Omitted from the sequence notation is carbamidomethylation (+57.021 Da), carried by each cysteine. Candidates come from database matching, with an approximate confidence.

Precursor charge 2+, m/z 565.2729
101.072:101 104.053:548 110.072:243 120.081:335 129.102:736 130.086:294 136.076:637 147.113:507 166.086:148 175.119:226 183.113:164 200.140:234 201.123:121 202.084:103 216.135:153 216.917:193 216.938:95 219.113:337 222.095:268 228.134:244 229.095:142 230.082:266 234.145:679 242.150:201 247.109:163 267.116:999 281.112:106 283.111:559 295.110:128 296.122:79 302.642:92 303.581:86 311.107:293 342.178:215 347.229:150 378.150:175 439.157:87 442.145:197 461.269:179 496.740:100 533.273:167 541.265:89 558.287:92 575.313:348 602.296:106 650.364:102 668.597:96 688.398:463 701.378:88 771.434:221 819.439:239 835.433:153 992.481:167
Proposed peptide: M(ox)YMLNNISK
P(correct): 0.65
Next best: MYM(ox)LNNISK, probability 0.30
The site of the modification is ambiguous.
Protein's organism: Anncaliia algerae
Precursor neutral mass: 1128.531 Da
What each peak is for the first candidate: 147.113 is y1 +K, 234.145 is y2 +S, 347.229 is y3 +I, 461.269 is y4 +N, 575.313 is y5 +N, 688.398 is y6 +L, 819.439 is y7 +M, 311.107 is b2 +M(ox)Y, 442.145 is b3 +M, 129.102 is y1-H2O, 130.086 is y1-NH3, 216.135 is y2-H2O, 558.287 is y5-NH3, 247.109 is b2-CH4SO, 378.150 is b3-CH4SO, 283.111 is a2, 533.273 is prec-CH4SO²⁺, 183.113 is internal IS-H2O, 200.140 is internal LN-CO, 201.123 is internal IS, 228.134 is internal LN, 229.095 is internal NN, 267.116 is internal YM-CO, 295.110 is internal YM, 342.178 is internal LNN, 104.053 is immonium M, 136.076 is immonium Y

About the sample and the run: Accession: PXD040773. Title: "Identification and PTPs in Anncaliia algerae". Sample organism: Anncaliia algerae. The peptides come from proteins digested with trypsin. The instrument was Q Exactive HF, and the fragmentation method was HCD.